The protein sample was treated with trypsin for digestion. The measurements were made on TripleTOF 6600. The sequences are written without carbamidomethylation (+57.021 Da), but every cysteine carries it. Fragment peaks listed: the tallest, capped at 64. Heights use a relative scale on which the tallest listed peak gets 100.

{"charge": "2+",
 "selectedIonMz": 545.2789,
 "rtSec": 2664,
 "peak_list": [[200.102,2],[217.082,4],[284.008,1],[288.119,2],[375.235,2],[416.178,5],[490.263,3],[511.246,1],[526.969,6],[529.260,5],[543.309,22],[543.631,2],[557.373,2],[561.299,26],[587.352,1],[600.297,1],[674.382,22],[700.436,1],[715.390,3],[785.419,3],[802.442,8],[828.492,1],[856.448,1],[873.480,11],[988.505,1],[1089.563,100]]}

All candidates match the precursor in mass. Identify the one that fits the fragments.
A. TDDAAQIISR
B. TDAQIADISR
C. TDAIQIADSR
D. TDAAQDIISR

B = TDAQIADISR. Tally of matched b and y ions: 4 for A, 12 for B, 7 for C and 6 for D.

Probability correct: 99%
Marked peaks:
217.082 → b2
288.119 → b3
375.235 → y3
416.178 → b4
490.263 → y4
511.246 → b5-H2O
529.260 → b5
561.299 → y5
600.297 → b6
674.382 → y6
785.419 → y7-NH3
802.442 → y7
856.448 → y8-NH3
873.480 → y8
988.505 → y9